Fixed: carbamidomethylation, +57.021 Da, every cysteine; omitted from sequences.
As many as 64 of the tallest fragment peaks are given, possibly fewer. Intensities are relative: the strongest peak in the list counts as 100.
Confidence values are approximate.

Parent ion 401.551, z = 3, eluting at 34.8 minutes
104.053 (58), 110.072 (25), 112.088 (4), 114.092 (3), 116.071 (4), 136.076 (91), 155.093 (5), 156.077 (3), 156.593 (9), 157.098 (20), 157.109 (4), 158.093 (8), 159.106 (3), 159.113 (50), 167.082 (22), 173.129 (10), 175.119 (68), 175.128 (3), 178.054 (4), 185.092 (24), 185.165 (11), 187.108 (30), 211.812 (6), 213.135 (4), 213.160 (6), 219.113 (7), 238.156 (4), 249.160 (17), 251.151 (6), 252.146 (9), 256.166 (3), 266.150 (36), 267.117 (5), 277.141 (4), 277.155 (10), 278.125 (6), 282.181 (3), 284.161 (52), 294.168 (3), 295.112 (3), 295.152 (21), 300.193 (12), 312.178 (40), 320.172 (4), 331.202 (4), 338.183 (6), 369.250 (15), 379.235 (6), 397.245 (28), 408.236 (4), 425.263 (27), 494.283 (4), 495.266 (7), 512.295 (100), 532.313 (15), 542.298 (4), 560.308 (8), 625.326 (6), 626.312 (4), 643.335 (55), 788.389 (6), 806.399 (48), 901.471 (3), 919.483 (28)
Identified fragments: y1 (175.119), y2 (312.178), y2++ (156.593), y3 (425.263), y3++ (213.135), y4 (512.295), y5 (643.335), y6 (806.399), y7 (919.483), b2 (185.092), b3 (284.161), b4 (397.245), b5 (560.308), y1-H2O (157.109), y1-NH3 (158.093), y2-H2O (294.168), y2-NH3 (295.152), y3-NH3 (408.236), y4-H2O (494.283), y4-NH3 (495.266), y5-H2O (625.326), y5-NH3 (626.312), y6-H2O (788.389), y7-H2O (901.471), b2-H2O (167.082), b3-H2O (266.150), b4-H2O (379.235), b5-H2O (542.298), a2 (157.098), a3 (256.166), a4 (369.250), a5 (532.313), internal SV-CO (159.113), internal VL-CO (185.165), internal SV (187.108), internal VL (213.160), internal LY-CO (249.160), internal LH (251.151), internal YM-CO (267.117), internal LY (277.155), internal SVL-H2O (282.181), internal YM (295.112), internal SVL (300.193), internal SLH-H2O (320.172), internal SLH (338.183), imm M (104.053), imm H (110.072), imm R-NH3 (112.088), imm Y (136.076)
Proposed peptide: PSVLYMSLHR
ID confidence: near certain, 99%
Not ruled out: none
Modified residues: none
Monoisotopic mass: 1201.6278 Da
Explained intensity: 93%
Backbone bonds with an ion: 8 of 9
Protein's organism: Homo sapiens
Specificity: one end was not made by the enzyme
Order taken from the database: P1-S2

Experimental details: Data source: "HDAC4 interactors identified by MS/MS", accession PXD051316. Source species: Homo sapiens. Sample details: strain: SK-LMS-1; material: cell lysate; genotype: HDAC4-GFP expression; treatment: HDAC4-GFP pull-down (GFP-Trap beads); extract: immunoprecipitate, in-gel trypsin digest; method: nano LC-MS/MS, Top20 data-dependent acquisition. The peptides come from proteins digested with trypsin. Tandem mass spectra were obtained by HCD.